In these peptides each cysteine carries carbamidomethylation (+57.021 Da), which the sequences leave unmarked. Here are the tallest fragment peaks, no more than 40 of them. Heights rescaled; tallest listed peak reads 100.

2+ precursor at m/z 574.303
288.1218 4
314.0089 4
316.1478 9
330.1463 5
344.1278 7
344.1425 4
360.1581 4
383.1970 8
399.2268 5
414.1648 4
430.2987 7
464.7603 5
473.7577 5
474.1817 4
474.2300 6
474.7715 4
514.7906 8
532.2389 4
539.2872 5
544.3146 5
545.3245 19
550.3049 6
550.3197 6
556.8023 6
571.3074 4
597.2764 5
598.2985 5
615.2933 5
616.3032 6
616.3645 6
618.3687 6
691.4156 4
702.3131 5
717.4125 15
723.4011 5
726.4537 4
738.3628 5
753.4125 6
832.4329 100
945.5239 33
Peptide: AMIDTADIVAK (near certain)
Mods: none | Formula: C49H86N12O17S | Share of listed intensity explained: 52% | Bonds covered: 6 of 10 | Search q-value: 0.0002
Ions assigned: 360.1581 internal-MID; 430.2987 y4; 532.2389 b5; 545.3245 y5; 616.3645 y6; 717.4125 y7; 832.4329 y8; 945.5239 y9

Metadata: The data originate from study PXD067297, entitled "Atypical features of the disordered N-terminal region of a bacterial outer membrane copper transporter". Sample: Caulobacter vibrioides NA1000. Sample conditions: strain: NA1000; medium: PYE. Digest: trypsin. The spectra were recorded on timsTOF Pro.